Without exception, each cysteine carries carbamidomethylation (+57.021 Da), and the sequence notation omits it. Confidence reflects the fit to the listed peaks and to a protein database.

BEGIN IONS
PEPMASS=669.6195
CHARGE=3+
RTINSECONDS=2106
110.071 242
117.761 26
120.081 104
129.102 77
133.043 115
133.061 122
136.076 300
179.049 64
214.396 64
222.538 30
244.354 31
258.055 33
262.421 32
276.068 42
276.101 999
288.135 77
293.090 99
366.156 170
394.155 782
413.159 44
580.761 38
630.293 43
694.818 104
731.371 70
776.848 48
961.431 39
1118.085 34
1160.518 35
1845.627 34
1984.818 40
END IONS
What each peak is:
immonium H 110.071
immonium C(cam) 133.043
y1 133.061
immonium Y 136.076
y2-NH3 276.068
y2 293.090
b10++ 580.761
b11++ 630.293
b12++ 694.818
b10 1160.518
Sequence: TKEEYGHSEVVEYYCN
Probability: 90%
Elemental formula: C87H123N21O32S
Protein match: Complement factor H (CFH, P08603)
Residues: 645-660
Residues whose order the peaks leave open: T1-V10

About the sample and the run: Species sampled: Homo sapiens. Enzyme used for proteolysis: trypsin. Instrument: Q Exactive HF-X (fragmentation by HCD).